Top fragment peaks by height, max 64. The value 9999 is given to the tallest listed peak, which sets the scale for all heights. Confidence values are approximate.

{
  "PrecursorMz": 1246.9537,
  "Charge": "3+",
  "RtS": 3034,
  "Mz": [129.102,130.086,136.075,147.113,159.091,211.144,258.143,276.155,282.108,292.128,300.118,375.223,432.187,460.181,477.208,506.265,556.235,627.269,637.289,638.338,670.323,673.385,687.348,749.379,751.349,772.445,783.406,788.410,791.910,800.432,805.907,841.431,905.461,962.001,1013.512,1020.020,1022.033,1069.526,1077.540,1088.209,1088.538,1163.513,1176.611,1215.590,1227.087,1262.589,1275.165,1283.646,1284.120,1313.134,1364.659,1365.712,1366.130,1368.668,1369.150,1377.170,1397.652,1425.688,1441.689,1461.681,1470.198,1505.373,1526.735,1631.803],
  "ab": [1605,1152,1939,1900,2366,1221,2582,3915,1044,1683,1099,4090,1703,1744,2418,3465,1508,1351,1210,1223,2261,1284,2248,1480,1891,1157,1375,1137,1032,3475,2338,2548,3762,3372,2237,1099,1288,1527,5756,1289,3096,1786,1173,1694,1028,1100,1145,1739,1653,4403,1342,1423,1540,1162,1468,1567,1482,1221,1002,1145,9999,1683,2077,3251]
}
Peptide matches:
1. AYGANPLIGEQPVSGFMTRNPIYVMEDDLAAEAAK (0.90)
Modified residues: none
Chemical formula: C165H256N42O53S2
Share of listed intensity explained: 41%
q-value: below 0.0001
Protein: KpsF/GutQ family protein (Amuc_0523, B2UNZ1)
Protein positions: 255-289
Neutral mass: 3737.839 Da
Order not fixed by the main ion series: A1-G3, A4-N5, P6-L7, P12-F16, M17-Y23, M25-D27, L29-A34
Assignments:
147.11 y1
673.39 y7
788.41 y8
1163.51 y11
1262.59 y12
1069.53 y19++
1313.13 y24++
1377.17 y25++
1441.69 y26++
1470.20 y27++
1526.74 y28++
1631.80 y30++
292.13 b3
477.21 b5
687.35 b7
800.43 b8
129.10 y1-H2O
130.09 y1-NH3
1368.67 y25-NH3++
1461.68 y27-NH3++
460.18 b5-NH3
670.32 b7-NH3
783.41 b8-NH3
136.08 immonium Y

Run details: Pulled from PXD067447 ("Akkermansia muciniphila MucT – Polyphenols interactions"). Sample source (organism): Akkermansia muciniphila ATCC BAA-835. Experimental condition: strain: MucT (ATCC BAA-835); material: cells; medium: basal medium; treatment: vehicle control; time: 12 h. Digestion was done with trypsin. MS2 spectra: HCD, acquired on Orbitrap Exploris 480.